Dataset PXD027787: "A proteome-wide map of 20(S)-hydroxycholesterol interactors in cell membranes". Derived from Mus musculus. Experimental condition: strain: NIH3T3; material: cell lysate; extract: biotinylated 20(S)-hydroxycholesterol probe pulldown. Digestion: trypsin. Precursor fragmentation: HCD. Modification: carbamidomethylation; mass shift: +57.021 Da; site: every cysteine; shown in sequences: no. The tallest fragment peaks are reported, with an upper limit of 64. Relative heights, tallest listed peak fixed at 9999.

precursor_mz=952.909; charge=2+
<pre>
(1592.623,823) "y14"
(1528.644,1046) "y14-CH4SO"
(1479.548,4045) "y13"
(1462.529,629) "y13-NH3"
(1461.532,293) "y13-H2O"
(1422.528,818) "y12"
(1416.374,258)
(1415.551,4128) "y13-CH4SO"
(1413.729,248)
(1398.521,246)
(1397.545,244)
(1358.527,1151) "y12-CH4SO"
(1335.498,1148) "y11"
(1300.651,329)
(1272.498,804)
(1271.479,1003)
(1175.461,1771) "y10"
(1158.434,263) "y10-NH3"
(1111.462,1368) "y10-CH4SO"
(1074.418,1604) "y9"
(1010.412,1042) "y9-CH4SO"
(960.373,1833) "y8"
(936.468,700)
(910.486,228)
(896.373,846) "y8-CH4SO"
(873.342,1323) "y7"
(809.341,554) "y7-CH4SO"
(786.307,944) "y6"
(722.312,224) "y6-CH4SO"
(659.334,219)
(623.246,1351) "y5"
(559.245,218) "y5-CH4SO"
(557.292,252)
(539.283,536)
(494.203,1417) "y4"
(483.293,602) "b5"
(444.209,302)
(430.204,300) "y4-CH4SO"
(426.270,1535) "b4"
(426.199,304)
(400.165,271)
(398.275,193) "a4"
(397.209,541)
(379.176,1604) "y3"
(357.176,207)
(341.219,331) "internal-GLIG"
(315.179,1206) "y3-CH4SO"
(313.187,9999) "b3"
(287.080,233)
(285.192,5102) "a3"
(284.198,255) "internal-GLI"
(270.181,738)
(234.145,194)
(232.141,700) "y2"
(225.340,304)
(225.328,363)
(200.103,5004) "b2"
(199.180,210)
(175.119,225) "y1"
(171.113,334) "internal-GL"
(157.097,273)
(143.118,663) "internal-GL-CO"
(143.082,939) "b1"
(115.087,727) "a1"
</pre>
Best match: [+43.0058]-VGLIGSCTNSSYEDM[+15.9949]GR 90%
Chemical formula: C75H121N23O31S2
Observed mass: 1903.803 Da